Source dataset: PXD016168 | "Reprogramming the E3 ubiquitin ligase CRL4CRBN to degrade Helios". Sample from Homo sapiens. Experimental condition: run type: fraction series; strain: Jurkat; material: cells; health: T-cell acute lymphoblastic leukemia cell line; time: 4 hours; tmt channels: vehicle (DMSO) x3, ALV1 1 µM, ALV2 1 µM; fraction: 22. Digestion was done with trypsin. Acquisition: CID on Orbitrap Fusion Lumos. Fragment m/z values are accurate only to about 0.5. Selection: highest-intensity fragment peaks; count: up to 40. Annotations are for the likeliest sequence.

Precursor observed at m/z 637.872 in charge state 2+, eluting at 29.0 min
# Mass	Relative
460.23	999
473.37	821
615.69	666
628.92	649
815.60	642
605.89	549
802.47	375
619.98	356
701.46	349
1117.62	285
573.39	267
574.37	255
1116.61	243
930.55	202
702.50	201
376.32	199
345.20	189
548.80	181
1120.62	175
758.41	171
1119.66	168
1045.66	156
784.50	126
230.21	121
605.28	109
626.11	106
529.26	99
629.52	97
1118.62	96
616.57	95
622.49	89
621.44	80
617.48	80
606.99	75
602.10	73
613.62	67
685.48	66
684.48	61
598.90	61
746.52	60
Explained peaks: 376.32 -> y1, 473.37 -> y2, 574.37 -> y3, 702.50 -> y4, 815.60 -> y5, 930.55 -> y6, 345.20 -> b1, 460.23 -> b2, 573.39 -> b3, 701.46 -> b4, 802.47 -> b5, 684.48 -> y4-H2O, 685.48 -> y4-NH3, 784.50 -> b5-H2O, 628.92 -> p-H2O++
Possible identities: {"(+229.16)-DDIQTPK(+229.16)": 0.99}
Modified residues: a TMT 6/10/11-plex tag on the N-terminus and a TMT 6/10/11-plex tag on K7 | Share of listed intensity explained: 56% | Cleavages seen: 6 of 6 | Protein: Protein TASOR (TASOR, Q9UK61) | Residues: 329-335 | Species: Homo sapiens | Precursor neutral mass: 1273.729 Da